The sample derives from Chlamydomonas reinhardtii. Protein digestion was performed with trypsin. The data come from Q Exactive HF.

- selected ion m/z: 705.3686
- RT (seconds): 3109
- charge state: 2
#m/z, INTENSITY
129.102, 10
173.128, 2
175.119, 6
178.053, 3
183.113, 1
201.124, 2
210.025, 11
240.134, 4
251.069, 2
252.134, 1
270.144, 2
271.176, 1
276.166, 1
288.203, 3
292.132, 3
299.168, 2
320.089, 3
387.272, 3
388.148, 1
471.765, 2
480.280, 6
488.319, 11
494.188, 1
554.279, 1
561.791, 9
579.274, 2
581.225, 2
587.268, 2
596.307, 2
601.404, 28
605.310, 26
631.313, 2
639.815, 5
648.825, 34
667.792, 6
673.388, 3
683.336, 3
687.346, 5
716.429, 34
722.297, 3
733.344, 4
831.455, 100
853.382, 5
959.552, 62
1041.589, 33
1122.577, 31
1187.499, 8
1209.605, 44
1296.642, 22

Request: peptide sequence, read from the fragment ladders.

Precursor record: m/z 705.3686 | charge 2+ | neutral mass 1408.723 Da.

y ladder, starting at 19.018 for water plus a proton, read from the C-terminus:
y1 175.119: +156.101 = R
y2 288.203: +113.084 = L/I
y3 387.272: +99.069 = V
y4 488.319: +101.047 = T
y5 601.404: +113.085 = L/I
y6 716.429: +115.025 = D
y7 831.455: +115.026 = D
y8 959.552: +128.097 = K
y9 1122.577: +163.025 = M(+31.99)
y10 1209.605: +87.028 = S
y11 1296.642: +87.037 = S
Mass difference, last y ion to MH+: 113.09 = L/I

b fragments, read from the N-terminus, starting with one proton (1.007):
b2 201.124: +200.117 = a gap, perhaps L/I + S, or T + V
b 579.274: +378.150 = residues not identified by this step

Assigned peptide LSSM(diox)KDDLTVLR, theoretical mass 1408.723 Da. The ladders do not distinguish L from I.

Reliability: 0.90
Ion assignments:
| m/z | ion |
|---|---|
| 175.119 | y1+ |
| 288.203 | y2+ |
| 387.272 | y3+ |
| 488.319 | y4+ |
| 601.404 | y5+ |
| 716.429 | y6+ |
| 831.455 | y7+ |
| 959.552 | y8+ |
| 480.280 | y8++ |
| 1122.577 | y9+ |
| 561.791 | y9++ |
| 1209.605 | y10+ |
| 605.310 | y10++ |
| 1296.642 | y11+ |
| 648.825 | y11++ |
| 201.124 | b2+ |
| 579.274 | b5+ |
| 271.176 | y2-NH3+ |
| 471.765 | y8-NH3++ |
| 596.307 | y10-H2O++ |
| 639.815 | y11-H2O++ |
| 183.113 | b2-H2O+ |
| 270.144 | b3-H2O+ |
| 173.128 | a2+ |
| 251.069 | int. SM(diox) |
| 292.132 | int. M(diox)K |
| 494.188 | int. SM(diox)KD |